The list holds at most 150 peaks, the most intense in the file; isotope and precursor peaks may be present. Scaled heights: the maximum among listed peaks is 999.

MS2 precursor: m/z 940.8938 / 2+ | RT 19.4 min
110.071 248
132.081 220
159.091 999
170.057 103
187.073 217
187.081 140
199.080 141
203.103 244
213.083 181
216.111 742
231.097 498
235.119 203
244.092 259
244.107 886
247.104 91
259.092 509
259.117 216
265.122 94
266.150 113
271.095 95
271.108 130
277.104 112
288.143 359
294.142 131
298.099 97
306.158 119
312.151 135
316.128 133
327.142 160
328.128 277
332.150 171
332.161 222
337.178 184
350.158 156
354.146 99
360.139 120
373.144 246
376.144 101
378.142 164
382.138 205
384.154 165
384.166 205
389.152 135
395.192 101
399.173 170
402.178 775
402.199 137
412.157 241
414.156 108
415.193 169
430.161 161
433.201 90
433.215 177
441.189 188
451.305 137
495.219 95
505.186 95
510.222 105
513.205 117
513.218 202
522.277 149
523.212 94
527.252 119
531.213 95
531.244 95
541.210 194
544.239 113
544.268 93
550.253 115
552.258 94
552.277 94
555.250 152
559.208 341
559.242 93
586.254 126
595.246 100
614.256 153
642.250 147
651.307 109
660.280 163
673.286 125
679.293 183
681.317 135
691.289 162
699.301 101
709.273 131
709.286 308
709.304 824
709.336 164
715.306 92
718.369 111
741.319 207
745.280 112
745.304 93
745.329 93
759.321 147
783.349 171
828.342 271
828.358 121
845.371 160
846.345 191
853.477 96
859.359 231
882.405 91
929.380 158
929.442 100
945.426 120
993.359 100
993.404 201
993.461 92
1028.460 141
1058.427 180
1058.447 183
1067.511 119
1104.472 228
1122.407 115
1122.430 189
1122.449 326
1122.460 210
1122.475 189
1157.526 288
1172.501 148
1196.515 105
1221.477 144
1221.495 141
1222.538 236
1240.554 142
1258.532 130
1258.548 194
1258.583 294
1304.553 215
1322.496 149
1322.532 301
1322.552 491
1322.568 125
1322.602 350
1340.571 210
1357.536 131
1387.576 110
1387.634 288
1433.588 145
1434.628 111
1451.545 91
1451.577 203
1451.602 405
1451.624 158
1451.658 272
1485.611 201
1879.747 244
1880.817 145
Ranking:
1) GEGWETVEM(+15.99)HPAYTEE: secure, 99%
Modified residues: oxidation on M9; Explained intensity: 36%; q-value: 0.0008; Protein's organism: Homo sapiens; Residues the ladder does not order: G1-E2, P11-A12
Ion assignments: 110.07 [Imm-H], 159.09 [Imm-W], 187.07 [b2], 244.09 [b3], 259.09 [y2-H2O], 277.10 [y2], 306.16 [int HPA], 332.16 [int PAY], 360.14 [y3-H2O], 373.14 [int EGW], 378.14 [y3], 402.18 [a4], 412.16 [b4-H2O], 430.16 [b4], 433.20 [int PAYT], 513.21 [int VEM(+15.99)H], 523.21 [y4-H2O], 531.21 [a5], 541.21 [y4], 559.21 [b5], 642.25 [b6-H2O], 660.28 [b6], 691.29 [y6-H2O], 709.30 [y6], 741.32 [b7-H2O], 759.32 [b7], 828.34 [y7-H2O], 846.35 [y7], 993.40 [y8], 1058.45 [y9-CH4SO], 1104.47 [y9-H2O], 1122.45 [y9], 1172.50 [b10], 1221.50 [y10], 1258.55 [y11-CH4SO], 1304.55 [y11-H2O], 1322.55 [y11], 1340.57 [b12], 1433.59 [y12-H2O], 1451.60 [y12], 1485.61 [b13-H2O]

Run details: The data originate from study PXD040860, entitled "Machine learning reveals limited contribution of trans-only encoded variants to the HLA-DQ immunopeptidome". The sample was taken from Homo sapiens. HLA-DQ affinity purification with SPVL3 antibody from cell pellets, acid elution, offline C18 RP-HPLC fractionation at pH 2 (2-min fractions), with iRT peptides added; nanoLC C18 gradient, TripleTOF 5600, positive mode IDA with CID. Conditions of this sample: run type: fraction series; strain: IHW09100; material: HLA-homozygous B lymphoblastoid cells; medium: RPMI with 15% fetal bovine serum and sodium pyruvate; extract: HLA-DQ-bound peptides (SPVL3 antibody affinity eluate); fraction: RP-HPLC fraction 21. Protease treatment was omitted before the peptides were measured. Instrument: TripleTOF 5600.